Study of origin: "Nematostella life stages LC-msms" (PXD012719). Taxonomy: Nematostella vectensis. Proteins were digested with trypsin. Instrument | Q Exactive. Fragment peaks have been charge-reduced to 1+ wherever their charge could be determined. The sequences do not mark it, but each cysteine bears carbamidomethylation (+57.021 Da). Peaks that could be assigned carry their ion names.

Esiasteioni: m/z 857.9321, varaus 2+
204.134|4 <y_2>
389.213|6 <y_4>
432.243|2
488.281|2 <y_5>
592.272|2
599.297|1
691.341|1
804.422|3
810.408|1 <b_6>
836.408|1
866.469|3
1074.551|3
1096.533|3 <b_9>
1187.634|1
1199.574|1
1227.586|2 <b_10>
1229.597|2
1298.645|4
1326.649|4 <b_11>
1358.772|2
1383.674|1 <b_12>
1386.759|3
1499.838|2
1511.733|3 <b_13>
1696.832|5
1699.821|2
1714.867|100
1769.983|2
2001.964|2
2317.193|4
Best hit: YRFETIANTMVGQGK
Estimated probability: 0.90
Mods: none; Chemical formula: C75H119N21O23S; Intensity explained: 16%; From protein: Multifunctional fusion protein (NEMVEDRAFT_v1g186547, A7S7A5); Protein positions: 128-142; Order not shown by the fragments: Y1-I6, A7-T9, G14-K15